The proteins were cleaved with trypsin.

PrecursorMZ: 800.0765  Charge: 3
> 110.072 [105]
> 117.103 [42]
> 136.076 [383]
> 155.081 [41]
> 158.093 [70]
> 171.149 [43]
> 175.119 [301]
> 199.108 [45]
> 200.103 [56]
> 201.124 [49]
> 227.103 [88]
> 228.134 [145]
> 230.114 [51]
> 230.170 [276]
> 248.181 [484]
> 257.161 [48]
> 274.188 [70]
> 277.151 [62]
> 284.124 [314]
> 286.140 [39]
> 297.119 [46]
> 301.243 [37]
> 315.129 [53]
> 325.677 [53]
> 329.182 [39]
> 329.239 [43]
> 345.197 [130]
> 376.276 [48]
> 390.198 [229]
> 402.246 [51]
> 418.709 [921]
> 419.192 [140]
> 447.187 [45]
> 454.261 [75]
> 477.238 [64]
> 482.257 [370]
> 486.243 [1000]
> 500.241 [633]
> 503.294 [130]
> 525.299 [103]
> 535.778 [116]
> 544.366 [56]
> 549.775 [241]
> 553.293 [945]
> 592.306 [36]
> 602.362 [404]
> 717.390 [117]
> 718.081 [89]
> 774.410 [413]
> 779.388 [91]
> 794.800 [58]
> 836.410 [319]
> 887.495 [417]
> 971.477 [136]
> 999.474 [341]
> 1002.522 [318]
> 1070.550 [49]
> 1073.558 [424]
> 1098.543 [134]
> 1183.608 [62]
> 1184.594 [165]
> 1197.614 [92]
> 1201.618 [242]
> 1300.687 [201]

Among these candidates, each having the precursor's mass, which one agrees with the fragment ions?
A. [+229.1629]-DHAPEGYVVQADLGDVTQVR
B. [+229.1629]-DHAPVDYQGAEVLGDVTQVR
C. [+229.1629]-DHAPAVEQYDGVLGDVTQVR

Answer: A
For the b and y ions, the match counts are 26 for A, 13 for B and 13 for C.

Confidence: 99%
Peak annotations: b3 = 553.293, b6^2 = 418.709, b7^2 = 500.241, y10 = 1073.558, y8 = 887.495, y7 = 774.410, y5 = 602.362, immonium Y = 136.076, b2 = 482.257, b7 = 999.474, b6 = 836.410, y9 = 1002.522, internal-PEG = 284.124, y1 = 175.119, intact tag = 230.170, y11 = 1201.618, b8^2 = 549.775, b5^2 = 390.198, y12 = 1300.687, y11-17 = 1184.594, internal-VQ = 228.134, a7 = 971.477, b8 = 1098.543, y4 = 503.294, b1 = 345.197, y6 = 717.390, immonium H = 110.072, a3 = 525.299, b9 = 1197.614, b5 = 779.388, internal-PE = 227.103, a2 = 454.261, y1-17 = 158.093, y2 = 274.188, y11-18 = 1183.608, b3^2 = 277.151, internal-QA = 200.103, b4^2 = 325.677, internal-QAD = 315.129, internal-TQ = 230.114, y3 = 402.246, a8 = 1070.550, internal-VT = 201.124, y2-17 = 257.161, internal-PE-28 = 199.108, internal-PEGY = 447.187, internal-VTQ = 329.182, internal-DLG = 286.140, y11-18^2 = 592.306